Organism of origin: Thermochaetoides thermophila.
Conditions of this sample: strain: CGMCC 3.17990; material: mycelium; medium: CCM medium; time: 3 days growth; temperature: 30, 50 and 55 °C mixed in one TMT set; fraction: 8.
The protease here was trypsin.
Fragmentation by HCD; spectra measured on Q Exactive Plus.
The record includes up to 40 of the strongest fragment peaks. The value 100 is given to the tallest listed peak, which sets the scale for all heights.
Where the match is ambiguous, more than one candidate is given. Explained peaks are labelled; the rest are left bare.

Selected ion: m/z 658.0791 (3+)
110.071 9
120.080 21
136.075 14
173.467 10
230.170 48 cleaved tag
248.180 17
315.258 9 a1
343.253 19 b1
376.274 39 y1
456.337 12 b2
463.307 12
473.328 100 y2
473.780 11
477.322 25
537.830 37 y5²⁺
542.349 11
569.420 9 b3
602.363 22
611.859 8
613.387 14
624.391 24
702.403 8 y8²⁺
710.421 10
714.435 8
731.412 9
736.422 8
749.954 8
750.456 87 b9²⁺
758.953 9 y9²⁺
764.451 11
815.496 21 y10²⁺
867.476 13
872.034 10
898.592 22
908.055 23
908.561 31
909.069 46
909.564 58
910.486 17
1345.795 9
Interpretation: [TMT6plex]-ILLTLDEK[TMT6plex]DPK[TMT6plex]
Estimated confidence: almost certain
Lower-ranked matches: none found
Elemental formula: C82[13C]12H161N16[15N]3O25; Intensity explained: 45%; Bond coverage: 6 of 10; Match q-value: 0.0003; From protein: 40S ribosomal protein s9-like protein (CTHT_0011770, G0S0Z4); Location: 56-66; Taxon: Chaetomium thermophilum; Neutral mass: 1971.215 Da